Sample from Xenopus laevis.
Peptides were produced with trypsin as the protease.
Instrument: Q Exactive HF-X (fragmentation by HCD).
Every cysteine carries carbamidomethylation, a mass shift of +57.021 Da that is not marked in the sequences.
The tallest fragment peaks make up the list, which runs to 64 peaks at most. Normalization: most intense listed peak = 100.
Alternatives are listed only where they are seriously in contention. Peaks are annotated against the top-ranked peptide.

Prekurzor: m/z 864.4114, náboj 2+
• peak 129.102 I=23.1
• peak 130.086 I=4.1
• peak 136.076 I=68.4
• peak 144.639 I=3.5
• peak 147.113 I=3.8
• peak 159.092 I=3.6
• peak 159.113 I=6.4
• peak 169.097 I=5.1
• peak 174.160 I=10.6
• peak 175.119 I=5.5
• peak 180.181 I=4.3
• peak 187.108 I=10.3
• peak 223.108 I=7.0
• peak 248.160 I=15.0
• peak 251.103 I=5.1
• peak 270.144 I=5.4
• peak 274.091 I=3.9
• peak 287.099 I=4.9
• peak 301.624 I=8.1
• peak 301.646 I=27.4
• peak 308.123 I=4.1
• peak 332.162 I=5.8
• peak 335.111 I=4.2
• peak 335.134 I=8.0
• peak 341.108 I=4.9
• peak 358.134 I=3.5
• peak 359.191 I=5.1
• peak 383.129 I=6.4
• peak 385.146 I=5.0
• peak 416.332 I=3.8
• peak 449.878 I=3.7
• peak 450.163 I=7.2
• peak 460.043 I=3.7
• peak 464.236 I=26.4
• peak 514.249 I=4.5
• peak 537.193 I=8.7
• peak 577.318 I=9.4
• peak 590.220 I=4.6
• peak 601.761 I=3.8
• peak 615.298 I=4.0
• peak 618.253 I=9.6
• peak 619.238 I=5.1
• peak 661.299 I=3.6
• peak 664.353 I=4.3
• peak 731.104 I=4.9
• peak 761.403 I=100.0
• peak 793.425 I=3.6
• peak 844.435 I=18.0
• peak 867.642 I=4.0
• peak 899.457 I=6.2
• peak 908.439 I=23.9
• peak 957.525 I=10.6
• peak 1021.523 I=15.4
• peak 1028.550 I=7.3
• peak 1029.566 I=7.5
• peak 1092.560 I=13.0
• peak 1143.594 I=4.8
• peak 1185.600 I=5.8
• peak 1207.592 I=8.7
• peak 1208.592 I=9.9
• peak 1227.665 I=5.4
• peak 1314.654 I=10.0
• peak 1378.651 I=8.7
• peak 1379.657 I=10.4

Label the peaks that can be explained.
y1 +K 147.113; y2 +T 248.160; y4 +SE 464.236; y5 +L 577.318; y6 +S 664.353; y7 +P 761.403; y8 +M(+15.99) 908.439; y9 +L 1021.523; y10 +A 1092.560; y11 +D 1207.592; y13 +GN 1378.651; b2 +VS 187.108; y1-H2O 129.102; y1-NH3 130.086; y3-H2O 359.191; y8-CH4SO 844.435; y9-CH4SO 957.525; y11-CH4SO 1143.594; y13-CH4SO 1314.654; b2-H2O 169.097; b3-H2O 332.162; b6-H2O 618.253; b6-NH3 619.238; a2 159.113; int SY-CO 223.108; int SY 251.103; int GND 287.099; int SYG 308.123; int YGN 335.134; int GNDA 358.134; int YGND 450.163; int PSLSE 514.249; int PSLSET 615.298; Imm-Y 136.076; y11+i 1208.592; y13+i 1379.657

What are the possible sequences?
#1 VSYGNDALM(+15.99)PSLSETK: 99%